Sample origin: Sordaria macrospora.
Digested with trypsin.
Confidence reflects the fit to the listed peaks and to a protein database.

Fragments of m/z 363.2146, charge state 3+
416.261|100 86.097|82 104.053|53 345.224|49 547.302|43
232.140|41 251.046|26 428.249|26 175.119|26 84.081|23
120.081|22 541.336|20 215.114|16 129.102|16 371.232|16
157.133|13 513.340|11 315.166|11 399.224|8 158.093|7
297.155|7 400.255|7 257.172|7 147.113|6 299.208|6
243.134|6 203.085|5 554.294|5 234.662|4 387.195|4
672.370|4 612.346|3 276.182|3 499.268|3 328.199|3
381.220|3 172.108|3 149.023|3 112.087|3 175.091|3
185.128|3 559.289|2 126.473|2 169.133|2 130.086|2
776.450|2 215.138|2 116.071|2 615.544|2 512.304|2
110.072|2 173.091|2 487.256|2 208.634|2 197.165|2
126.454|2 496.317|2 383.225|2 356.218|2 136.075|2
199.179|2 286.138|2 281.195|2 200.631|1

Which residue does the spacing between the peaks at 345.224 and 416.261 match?
Spacing 71.037 -> alanine (A), residue mass 71.037.

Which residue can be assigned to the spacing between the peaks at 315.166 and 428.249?
Measured gap 113.083 versus residue mass 113.084: a match to leucine or isoleucine (L/I).

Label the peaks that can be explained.
y1 +R 175.119, y2 +G 232.140, y3 +I 345.224, y4 +A 416.261, y4^2 208.634, y5 +M 547.302, b3 +GKE 315.166, b4 +I 428.249, b5 +L 541.336, b6 +M 672.370, y1-NH3 158.093, y2-NH3 215.114, y3-NH3 328.199, b3-H2O 297.155, a4 400.255, a5 513.340, int(AI-CO) 157.133, int(MA-CO) 175.091, int(AI) 185.128, int(MA) 203.085, int(EI-CO) 215.138, int(EI) 243.134, int(EIL) 356.218, int(EILM) 487.256, immonium K-NH3 84.081, immonium L/I 86.097, immonium M 104.053, immonium R-NH3 112.087

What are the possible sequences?
1. GKEILMAIGR, confident, 99%